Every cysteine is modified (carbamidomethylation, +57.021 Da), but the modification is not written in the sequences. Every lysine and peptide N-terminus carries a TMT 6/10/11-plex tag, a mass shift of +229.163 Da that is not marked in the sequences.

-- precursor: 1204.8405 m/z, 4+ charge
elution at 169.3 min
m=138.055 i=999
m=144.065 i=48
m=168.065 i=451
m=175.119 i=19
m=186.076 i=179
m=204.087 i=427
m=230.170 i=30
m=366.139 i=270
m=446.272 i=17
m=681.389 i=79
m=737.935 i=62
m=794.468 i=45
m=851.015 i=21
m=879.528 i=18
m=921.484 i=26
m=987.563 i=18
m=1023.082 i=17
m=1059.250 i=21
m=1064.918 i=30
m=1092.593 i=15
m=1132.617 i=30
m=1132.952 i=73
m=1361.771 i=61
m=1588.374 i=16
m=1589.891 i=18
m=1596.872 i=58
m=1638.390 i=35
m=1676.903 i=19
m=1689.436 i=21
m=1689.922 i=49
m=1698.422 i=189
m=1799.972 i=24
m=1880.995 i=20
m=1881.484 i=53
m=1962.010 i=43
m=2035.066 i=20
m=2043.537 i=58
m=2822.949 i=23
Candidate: LSLHRPALEDLLLGSEAN[Glycan:HexNAc4Hex5]LTCTLTGLR with an M+1 precursor
Chance of being right: 90%
Elemental formula: C198[13C]4H341N42[15N]O88S; Calculated mass: 4814.3355 Da; Intensity explained: 92%; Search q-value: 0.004; Neutral mass: 4815.333 Da (M+1 peak)
Fragment ions: [(175.12, "y1"), (446.27, "y4"), (921.48, "y8"), (1361.77, "b10"), (681.39, "b10^2+"), (737.94, "b11^2+"), (794.47, "b12^2+"), (851.02, "b13^2+"), (879.53, "b14^2+"), (987.56, "b16^2+"), (1023.08, "b17^2+"), (138.06, "HexNAc fragment"), (144.07, "HexNAc fragment"), (168.07, "HexNAc-2H2O"), (186.08, "HexNAc-H2O"), (204.09, "HexNAc"), (366.14, "HexHexNAc"), (1064.92, "Y0^3+"), (1132.62, "Y1^3+"), (1596.87, "Y0^2+"), (1698.42, "Y1^2+"), (1799.97, "Y2^2+"), (1881.00, "Y3^2+"), (1962.01, "Y4^2+"), (230.17, "intact tag"), (1132.95, "Y1^3+ isotope"), (1881.48, "Y3^2+ isotope")]

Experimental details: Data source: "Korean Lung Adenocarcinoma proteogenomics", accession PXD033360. Organism(s): Homo sapiens. Sample conditions: material: lung tissue; clinical group: never-smoker lung adenocarcinoma without EGFR or ALK alteration; extract: tryptic peptides, high-pH reversed-phase fraction, global proteome; fraction: 12. The enzyme used for digestion was trypsin. These are HCD spectra acquired on Q Exactive.